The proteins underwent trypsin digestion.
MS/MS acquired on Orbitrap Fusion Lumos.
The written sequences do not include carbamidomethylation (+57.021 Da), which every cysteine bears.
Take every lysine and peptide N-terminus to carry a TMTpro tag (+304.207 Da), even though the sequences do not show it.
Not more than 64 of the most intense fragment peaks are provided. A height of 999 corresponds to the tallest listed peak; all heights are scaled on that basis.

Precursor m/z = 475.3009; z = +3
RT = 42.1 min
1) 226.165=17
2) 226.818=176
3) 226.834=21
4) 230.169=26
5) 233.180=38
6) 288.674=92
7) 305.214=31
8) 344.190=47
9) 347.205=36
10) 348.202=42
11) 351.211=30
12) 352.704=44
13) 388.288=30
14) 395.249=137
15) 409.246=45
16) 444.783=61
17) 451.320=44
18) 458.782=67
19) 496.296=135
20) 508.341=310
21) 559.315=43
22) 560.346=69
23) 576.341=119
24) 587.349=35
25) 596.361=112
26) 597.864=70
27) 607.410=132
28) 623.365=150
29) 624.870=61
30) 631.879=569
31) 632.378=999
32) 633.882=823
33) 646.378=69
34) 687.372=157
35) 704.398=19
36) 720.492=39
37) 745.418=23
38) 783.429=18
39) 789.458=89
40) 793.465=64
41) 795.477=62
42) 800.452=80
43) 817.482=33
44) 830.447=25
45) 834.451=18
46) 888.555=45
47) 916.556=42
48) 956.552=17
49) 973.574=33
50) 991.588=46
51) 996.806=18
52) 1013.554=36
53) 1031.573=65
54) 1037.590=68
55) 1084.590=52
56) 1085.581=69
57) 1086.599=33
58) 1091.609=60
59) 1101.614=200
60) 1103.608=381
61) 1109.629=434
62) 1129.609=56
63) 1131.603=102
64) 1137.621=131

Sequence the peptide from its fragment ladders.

A precursor at m/z 475.3009 with charge 3+ means a neutral mass of 1422.881 Da.

y ions, from the C-terminus, starting at water plus a proton (19.018):
y1 451.320: +432.302 = K(+304.21)
y2 508.341: +57.021 = G
y3 607.410: +99.069 = V
y4 720.492: +113.082 = L/I
Beyond the last y ion, up to the whole peptide (MH+): 703.40 = an open gap

The b ladder begins at 1.007 (a proton) and is read from the N-terminus:
b2 576.341: +575.334 = tentatively D + R, after taking off the terminal +304.21, order unknown
b3 704.398: +128.057 = Q
b4 817.482: +113.084 = L/I
b5 916.556: +99.074 = V
b6 973.574: +57.018 = G
(MH+ - H2O) less the final b ion: 432.30 = K(+304.21)

Together the steps give {575.334}QLVGK, with each open stretch written as its mass. I and L are not distinguished.

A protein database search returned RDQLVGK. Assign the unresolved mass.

[TMTpro]-RD accounts for the 575.334 gap (calc. 575.335).
Whole peptide: calculated 1422.880 Da, measured 1422.881.

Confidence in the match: very high
Annotated peaks:
ion	m/z
y1^2	226.165
b2^2	288.674
cleaved tag	305.214
b3-NH3^2	344.190
b3^2	352.704
b4^2	409.246
y1	451.320
b5^2	458.782
y2	508.341
b2-NH3	559.315
b2	576.341
y3	607.410
b3-NH3	687.372
b3	704.398
y4	720.492
b4-NH3	800.452
b4	817.482
a5	888.555
b5	916.556
b6-NH3	956.552
b6	973.574